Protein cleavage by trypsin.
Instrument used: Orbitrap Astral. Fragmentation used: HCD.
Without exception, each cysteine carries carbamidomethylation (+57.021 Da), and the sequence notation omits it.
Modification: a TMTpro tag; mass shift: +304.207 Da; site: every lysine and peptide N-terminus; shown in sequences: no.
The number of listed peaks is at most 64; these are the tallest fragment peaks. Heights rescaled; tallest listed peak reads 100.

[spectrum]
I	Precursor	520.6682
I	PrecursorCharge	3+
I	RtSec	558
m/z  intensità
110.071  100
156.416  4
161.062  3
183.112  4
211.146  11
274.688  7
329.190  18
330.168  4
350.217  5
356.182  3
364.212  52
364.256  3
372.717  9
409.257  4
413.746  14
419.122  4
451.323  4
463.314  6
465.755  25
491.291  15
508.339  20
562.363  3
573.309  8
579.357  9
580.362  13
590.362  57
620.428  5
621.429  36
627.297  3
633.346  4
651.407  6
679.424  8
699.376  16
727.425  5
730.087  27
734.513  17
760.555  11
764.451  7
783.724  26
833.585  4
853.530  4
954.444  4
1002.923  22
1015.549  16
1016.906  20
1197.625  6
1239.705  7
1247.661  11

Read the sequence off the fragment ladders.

Precursor record: m/z 520.6682 | charge 3+ | neutral mass 1558.983 Da.

We read the y series from the C-terminus, starting from water plus a proton (19.018):
y1 451.323: +432.305 = K(+304.21)
y2 508.339: +57.016 = G
y3 621.429: +113.090 = L/I
y4 734.513: +113.084 = L/I
y5 833.585: +99.072 = V
Remainder from the last y ion to MH+: 726.41 = residues not identified by this step

Reading from the N-terminal end, the b series starts at a proton (1.007):
b1 491.291: +490.284 = W with the terminal +304.21
b2 590.362: +99.071 = V
b3 727.425: +137.063 = H

The matched peptide is WVHVLIGK, calculated mass 1558.984 Da. The masses do not tell L from I, so that choice is not read from the ladders.

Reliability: 99%
Ion assignments: immonium H 110.071, int HVL 350.217, b3++ 364.212, b4++ 413.746, y1+ 451.323, b1+ 491.291, y2+ 508.339, a2+ 562.363, b2+ 590.362, y3+ 621.429, b3+ 727.425, y4+ 734.513, y5+ 833.585